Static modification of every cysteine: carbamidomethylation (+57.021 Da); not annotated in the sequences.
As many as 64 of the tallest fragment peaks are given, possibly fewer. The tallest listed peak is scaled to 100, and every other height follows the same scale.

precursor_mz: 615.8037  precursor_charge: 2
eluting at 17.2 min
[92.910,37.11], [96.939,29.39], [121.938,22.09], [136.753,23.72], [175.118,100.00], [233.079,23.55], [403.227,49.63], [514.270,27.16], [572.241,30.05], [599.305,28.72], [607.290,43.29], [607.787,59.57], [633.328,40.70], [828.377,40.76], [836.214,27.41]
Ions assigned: 175.118 [y1] | 403.227 [y3] | 599.305 [b5] | 828.377 [b7] | 607.290 [precursor-NH3^2+] | 607.787 [precursor-NH3^2+ iso1]
Peptide call: REELANDVER
Conf.: 90%
Lower-ranked matches: none found
Modified residues: none
Formula: C49H83N17O20
Monoisotopic mass: 1229.6000 Da
Intensity explained: 55%
Taxon: Nitrospira moscoviensis
Observed mass: 1229.593 Da
Residues the ladder does not order: R1-A5, N6-D7, V8-E9

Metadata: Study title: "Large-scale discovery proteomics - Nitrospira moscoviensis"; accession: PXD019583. Derived from Nitrospira moscoviensis. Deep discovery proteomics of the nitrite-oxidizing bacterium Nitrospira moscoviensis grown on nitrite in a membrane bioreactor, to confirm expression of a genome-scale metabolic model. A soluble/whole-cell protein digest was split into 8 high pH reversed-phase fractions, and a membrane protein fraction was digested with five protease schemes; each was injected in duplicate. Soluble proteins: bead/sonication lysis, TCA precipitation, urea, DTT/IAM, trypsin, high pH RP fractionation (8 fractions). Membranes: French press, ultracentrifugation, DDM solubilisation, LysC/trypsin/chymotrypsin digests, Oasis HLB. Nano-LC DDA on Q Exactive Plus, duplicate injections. The sample: run type: fraction series; strain: M-1; genome: NZ_CP011801.1; material: cells; medium: NOB mineral salts medium with nitrite; setting: membrane bioreactor, steady state; extract: soluble protein fraction, high pH reversed-phase fractionated; fraction: high pH fraction 8. The proteins were cleaved with trypsin.